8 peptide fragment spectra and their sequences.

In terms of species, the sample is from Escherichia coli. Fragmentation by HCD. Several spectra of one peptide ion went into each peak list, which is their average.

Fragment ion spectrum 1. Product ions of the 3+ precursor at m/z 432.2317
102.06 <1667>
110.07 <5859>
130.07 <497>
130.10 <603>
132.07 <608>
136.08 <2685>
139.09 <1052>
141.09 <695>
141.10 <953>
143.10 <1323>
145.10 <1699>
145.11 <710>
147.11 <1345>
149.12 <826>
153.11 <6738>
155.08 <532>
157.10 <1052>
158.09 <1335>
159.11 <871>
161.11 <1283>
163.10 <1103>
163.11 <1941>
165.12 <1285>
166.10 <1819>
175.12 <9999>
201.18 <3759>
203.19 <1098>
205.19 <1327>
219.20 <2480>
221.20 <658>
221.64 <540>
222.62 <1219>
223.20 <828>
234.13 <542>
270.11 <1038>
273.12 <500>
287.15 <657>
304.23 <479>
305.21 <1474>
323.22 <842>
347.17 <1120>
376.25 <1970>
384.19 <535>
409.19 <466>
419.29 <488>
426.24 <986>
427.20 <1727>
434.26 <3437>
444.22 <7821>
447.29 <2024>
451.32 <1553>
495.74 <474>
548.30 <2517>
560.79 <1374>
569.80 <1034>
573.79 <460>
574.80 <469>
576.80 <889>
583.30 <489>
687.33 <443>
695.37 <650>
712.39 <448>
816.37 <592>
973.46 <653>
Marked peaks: 175.12 (y1 +R) | 347.17 (y3 +GD) | 444.22 (y4 +P) | 222.62 (y4^2) | 434.26 (b1 +[+304.2054]-E) | 548.30 (b2 +N) | 695.37 (b3 +F) | 426.24 (b4^2 +R) | 560.79 (b7^2 +PGD) | 158.09 (y1-NH3) | 273.12 (y2-NH3) | 427.20 (y4-NH3) | 583.30 (y5-NH3) | 270.11 (PGD internal) | 102.06 (imm E) | 305.21 (whole tag)
Candidate: [+304.2054]-ENFRPGDR (99%)
Formula: C48[13C]7H87N18[15N]O17
Intensity explained: 38%

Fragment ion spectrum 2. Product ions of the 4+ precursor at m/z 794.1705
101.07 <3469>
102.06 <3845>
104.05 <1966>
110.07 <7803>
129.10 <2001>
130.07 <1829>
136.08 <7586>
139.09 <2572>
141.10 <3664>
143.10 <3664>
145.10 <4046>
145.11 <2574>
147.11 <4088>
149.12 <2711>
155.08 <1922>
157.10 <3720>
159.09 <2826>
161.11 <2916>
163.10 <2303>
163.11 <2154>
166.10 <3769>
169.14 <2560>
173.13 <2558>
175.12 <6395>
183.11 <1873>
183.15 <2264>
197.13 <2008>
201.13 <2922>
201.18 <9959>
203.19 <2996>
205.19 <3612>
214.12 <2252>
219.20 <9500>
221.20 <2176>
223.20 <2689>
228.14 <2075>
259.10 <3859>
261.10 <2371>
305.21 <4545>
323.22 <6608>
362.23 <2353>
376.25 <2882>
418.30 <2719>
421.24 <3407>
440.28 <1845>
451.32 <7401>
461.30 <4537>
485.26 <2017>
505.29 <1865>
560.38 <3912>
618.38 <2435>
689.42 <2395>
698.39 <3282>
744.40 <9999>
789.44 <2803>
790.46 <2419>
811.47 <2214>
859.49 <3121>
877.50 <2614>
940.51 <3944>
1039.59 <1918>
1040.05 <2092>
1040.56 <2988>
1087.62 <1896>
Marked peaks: 175.12 (y1 +R) | 698.39 (y5) | 811.47 (y6 +I) | 940.51 (y7 +E) | 1039.59 (y8 +V) | 362.23 (b1 +[+304.2054]-G) | 461.30 (b2 +V) | 560.38 (b3 +V) | 689.42 (b4 +E) | 790.46 (b5 +T) | 877.50 (b6 +S) | 859.49 (b6-H2O) | 1087.62 (b8-NH3) | 102.06 (imm E) | 104.05 (imm M) | 110.07 (imm H) | 305.21 (whole tag)
Candidate: [+304.2054]-GVVETSLNVGVVTMTDNNVEIHC[+57.0215]LIR (90%)
Formula: C128[13C]7H229N38[15N]O44S2
Intensity explained: 27%

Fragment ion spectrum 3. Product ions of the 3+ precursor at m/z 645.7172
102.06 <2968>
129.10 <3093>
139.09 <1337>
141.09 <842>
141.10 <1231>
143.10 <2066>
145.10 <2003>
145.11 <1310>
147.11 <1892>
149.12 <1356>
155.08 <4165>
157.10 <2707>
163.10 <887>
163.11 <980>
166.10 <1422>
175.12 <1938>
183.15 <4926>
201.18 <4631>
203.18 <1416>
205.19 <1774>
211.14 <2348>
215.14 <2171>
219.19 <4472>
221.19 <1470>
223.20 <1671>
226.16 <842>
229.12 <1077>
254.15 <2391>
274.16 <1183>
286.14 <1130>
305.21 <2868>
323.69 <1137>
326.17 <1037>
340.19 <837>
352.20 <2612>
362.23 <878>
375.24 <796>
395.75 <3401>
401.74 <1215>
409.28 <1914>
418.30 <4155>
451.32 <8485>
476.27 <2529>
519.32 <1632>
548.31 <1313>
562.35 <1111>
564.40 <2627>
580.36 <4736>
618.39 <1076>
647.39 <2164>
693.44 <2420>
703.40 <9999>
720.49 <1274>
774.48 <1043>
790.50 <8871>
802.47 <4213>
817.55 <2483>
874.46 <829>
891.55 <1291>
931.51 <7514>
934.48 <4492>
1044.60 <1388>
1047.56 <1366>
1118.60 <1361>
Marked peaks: 451.32 (y1 +K[+304.2054]) | 580.36 (y2 +E) | 693.44 (y3 +L) | 790.50 (y4 +P) | 395.75 (y4^2) | 891.55 (y5 +T) | 362.23 (b1 +[+304.2054]-G) | 476.27 (b2 +N) | 703.40 (b5 +AVG) | 802.47 (b6 +V) | 931.51 (b7 +E) | 1044.60 (b8 +L) | 562.35 (y2-H2O) | 519.32 (a3) | 774.48 (a6) | 286.14 (GVE internal) | 340.19 (PLE internal) | 102.06 (imm E) | 305.21 (whole tag)
Candidate: [+304.2054]-GNAVGVELTPLEK[+304.2054] (99%)
Formula: C72[13C]14H147N21[15N]2O26
Intensity explained: 43%

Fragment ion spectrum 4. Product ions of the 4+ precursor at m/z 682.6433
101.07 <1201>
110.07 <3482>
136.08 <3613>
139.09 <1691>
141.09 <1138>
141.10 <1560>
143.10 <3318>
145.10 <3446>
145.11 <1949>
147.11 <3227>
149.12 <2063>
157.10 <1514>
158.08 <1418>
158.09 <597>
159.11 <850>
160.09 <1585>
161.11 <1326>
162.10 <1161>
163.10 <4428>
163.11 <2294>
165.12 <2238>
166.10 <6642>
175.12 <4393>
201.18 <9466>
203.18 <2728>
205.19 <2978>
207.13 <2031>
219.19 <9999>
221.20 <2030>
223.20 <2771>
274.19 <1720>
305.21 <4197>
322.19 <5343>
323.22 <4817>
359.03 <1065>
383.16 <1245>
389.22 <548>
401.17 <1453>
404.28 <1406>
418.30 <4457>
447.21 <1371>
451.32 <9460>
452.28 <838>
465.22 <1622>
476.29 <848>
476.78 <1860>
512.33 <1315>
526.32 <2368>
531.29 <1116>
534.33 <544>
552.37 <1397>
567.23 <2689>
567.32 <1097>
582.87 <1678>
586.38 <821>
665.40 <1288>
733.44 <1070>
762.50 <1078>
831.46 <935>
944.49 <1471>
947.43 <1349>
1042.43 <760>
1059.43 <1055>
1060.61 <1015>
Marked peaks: 175.12 (y1 +R) | 274.19 (y2 +V) | 531.29 (y4 +QE) | 944.49 (y8) | 323.22 (b3^2 +[+304.2054]-ALR) | 534.33 (b7^2) | 158.09 (y1-NH3) | 101.07 (imm Q) | 110.07 (imm H) | 305.21 (whole tag)
Candidate: [+304.2054]-ALRPLPDK[+304.2054]FHGLQDQEVR (90%)
Formula: C108[13C]14H199N35[15N]2O33
Intensity explained: 15%

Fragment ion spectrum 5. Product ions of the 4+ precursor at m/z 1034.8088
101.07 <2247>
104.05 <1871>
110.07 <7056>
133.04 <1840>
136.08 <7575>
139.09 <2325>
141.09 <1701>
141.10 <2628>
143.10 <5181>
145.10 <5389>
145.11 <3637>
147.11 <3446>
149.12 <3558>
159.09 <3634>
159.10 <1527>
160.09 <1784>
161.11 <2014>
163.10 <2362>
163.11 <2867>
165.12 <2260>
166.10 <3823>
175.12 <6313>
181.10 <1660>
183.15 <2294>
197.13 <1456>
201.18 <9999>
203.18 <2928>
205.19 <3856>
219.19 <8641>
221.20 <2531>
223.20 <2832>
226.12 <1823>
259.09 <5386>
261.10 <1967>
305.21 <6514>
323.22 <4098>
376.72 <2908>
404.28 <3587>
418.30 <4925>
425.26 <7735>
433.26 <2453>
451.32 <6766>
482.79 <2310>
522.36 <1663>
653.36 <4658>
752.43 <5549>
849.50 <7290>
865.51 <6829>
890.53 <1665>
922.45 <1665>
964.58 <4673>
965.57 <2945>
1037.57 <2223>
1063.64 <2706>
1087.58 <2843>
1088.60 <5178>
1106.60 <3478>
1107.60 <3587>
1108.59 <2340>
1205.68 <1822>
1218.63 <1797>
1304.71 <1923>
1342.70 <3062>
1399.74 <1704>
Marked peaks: 175.12 (y1 +R) | 425.26 (y3 +HI) | 849.50 (y7) | 1106.60 (y10 +AGE) | 1205.68 (y11 +V) | 653.36 (b3 +[+304.2054]-GQY) | 752.43 (b4 +V) | 865.51 (b5 +L) | 964.58 (b6 +V) | 1063.64 (b7 +V) | 1088.60 (y10-H2O) | 1342.70 (y21-NH3^2) | 1304.71 (b10-H2O) | 101.07 (imm Q) | 104.05 (imm M) | 110.07 (imm H) | 133.04 (imm C(cam)) | 136.08 (imm Y) | 305.21 (whole tag) | 965.57 (b6 13C) | 1107.60 (y10 13C) | 1108.59 (y10 13C2)
Candidate: [+304.2054]-GQYVLVVDGSIPLK[+304.2054]DNGIYC[+57.0215]MVAGEPIVDHIR (85%)
Formula: C171[13C]14H299N47[15N]2O53S2
Intensity explained: 42%

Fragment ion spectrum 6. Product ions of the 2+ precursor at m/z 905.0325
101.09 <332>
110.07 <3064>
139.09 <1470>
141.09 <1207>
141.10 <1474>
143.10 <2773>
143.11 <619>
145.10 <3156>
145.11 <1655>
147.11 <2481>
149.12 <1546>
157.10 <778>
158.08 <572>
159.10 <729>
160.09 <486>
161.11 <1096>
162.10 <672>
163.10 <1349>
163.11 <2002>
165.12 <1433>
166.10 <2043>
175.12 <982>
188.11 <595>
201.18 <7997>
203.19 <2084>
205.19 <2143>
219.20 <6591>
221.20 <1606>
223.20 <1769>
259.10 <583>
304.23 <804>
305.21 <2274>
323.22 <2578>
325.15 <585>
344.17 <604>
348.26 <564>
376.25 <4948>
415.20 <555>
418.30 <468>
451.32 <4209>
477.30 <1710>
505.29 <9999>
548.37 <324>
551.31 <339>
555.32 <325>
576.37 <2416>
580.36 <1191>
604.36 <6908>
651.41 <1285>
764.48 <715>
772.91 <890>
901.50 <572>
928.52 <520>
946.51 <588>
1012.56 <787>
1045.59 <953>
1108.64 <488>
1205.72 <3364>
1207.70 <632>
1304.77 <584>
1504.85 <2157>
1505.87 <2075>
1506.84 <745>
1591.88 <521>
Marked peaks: 451.32 (y1 +K[+304.2054]) | 580.36 (y2 +E) | 651.41 (y3 +A) | 764.48 (y4 +L) | 1108.64 (y8) | 1205.72 (y9 +P) | 1304.77 (y10 +V) | 376.25 (b1 +[+304.2054]-A) | 505.29 (b2 +E) | 604.36 (b3 +V) | 946.51 (b7) | 1045.59 (b8 +V) | 928.52 (b7-H2O) | 348.26 (a1) | 477.30 (a2) | 576.37 (a3) | 555.32 (PSGTVL internal) | 305.21 (whole tag)
Candidate: [+304.2054]-AEVPSGTVLAEK[+304.2054] (99%)
Formula: C66[13C]14H137N19[15N]2O25
Intensity explained: 38%

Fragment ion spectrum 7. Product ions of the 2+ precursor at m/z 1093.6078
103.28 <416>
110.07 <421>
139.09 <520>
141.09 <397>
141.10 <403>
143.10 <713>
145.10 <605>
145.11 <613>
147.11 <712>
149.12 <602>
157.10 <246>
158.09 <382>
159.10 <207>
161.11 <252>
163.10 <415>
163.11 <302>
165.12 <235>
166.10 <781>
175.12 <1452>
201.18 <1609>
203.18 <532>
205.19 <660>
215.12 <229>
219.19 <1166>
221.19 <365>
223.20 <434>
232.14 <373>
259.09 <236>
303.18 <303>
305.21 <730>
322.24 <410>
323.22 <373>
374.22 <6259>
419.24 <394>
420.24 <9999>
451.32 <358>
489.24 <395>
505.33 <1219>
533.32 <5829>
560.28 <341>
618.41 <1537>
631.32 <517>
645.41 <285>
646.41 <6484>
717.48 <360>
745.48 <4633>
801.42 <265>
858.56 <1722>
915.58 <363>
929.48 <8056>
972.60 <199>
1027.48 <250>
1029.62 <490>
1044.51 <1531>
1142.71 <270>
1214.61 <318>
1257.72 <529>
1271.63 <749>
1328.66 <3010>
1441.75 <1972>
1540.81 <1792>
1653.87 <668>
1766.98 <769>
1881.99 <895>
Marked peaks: 175.12 (y1 +R) | 232.14 (y2 +G) | 303.18 (y3 +A) | 374.22 (y4 +A) | 489.24 (y5 +D) | 560.28 (y6 +A) | 631.32 (y7 +A) | 801.42 (y9 +GI) | 929.48 (y11 +GA) | 1044.51 (y12 +N[+0.9840]) | 1214.61 (y14 +GI) | 1271.63 (y15 +G) | 1328.66 (y16 +G) | 1441.75 (y17 +I) | 1540.81 (y18 +V) | 1653.87 (y19 +I) | 1766.98 (y20 +L) | 420.24 (b1 +[+304.2054]-D) | 533.32 (b2 +L) | 646.41 (b3 +I) | 745.48 (b4 +V) | 858.56 (b5 +I) | 915.58 (b6 +G) | 972.60 (b7 +G) | 1029.62 (b8 +G) | 1142.71 (b9 +I) | 1257.72 (b10 +N[+0.9840]) | 158.09 (y1-NH3) | 215.12 (y2-NH3) | 1027.48 (y12-NH3) | 505.33 (a2) | 618.41 (a3) | 717.48 (a4) | 305.21 (whole tag)
Candidate: [+304.2054]-DLIVIGGGIN[+0.9840]GAGIAADAAGR (99%)
Formula: C87[13C]7H160N27[15N]O31
Intensity explained: 80%

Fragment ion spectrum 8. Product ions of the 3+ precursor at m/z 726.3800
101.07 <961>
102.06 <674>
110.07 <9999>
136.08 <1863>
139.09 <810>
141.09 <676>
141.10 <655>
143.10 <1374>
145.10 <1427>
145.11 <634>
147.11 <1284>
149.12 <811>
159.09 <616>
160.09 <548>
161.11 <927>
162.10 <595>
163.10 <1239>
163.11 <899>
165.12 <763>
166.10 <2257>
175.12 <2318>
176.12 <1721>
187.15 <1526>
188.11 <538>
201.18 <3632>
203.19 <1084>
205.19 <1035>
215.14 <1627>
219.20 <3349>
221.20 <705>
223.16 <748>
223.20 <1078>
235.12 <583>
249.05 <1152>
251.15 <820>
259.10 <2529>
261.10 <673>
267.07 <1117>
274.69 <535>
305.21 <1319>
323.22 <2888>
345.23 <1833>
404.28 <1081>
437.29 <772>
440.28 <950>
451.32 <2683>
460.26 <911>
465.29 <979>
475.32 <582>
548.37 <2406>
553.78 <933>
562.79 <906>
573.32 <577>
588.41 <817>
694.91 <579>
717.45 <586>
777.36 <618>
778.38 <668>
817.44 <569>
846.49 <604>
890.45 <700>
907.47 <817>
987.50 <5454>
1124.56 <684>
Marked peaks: 451.32 (y1 +K[+304.2054]) | 548.37 (y2 +P) | 274.69 (y2^2) | 475.32 (b2 +[+304.2054]-GL) | 588.41 (b3 +I) | 717.45 (b4 +E) | 846.49 (b5 +E) | 102.06 (imm E) | 136.08 (imm Y) | 305.21 (whole tag)
Candidate: [+304.2054]-GLIEEM[+15.9949]ASAYEDPK[+304.2054] (90%)
Formula: C81[13C]14H153N21[15N]2O32S
Intensity explained: 14%